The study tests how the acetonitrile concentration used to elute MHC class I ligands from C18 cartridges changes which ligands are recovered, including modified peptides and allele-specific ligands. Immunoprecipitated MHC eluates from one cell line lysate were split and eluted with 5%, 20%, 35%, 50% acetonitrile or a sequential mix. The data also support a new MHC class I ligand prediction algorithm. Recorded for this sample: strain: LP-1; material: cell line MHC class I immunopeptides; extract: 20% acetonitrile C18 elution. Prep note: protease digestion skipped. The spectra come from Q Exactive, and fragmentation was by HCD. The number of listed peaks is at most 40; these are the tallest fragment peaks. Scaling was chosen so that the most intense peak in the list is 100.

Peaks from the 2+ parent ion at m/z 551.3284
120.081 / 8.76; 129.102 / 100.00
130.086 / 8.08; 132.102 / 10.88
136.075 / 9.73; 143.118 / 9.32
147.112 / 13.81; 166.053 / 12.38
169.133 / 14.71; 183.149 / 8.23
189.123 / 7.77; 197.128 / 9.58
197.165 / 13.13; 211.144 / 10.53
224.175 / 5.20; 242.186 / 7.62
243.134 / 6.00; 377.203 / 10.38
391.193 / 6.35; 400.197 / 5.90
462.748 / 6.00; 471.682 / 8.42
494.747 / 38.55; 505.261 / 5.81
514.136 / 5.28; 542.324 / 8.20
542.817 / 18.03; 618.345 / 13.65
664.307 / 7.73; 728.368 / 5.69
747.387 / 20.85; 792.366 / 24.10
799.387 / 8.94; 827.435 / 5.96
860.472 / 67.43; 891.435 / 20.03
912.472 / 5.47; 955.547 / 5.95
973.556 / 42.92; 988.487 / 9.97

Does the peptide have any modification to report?
None to report.

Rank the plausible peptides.
KLLEIQTEK
Confidence in the match: 99%

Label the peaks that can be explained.
m/z 129.102: y1-18
m/z 130.086: y1-17
m/z 147.112: y1
m/z 224.175: b2-18
m/z 242.186: b2
m/z 377.203: y3
m/z 505.261: y4
m/z 542.324: precursor-18^2
m/z 542.817: precursor-17^2
m/z 618.345: y5
m/z 747.387: y6
m/z 860.472: y7
m/z 955.547: b8
m/z 973.556: y8

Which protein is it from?
Centromere protein H (CENPH, Q9H3R5), residues 171 to 179.

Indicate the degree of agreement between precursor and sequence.
m/z calculated: 551.3293. Resulting error: -1.7 ppm.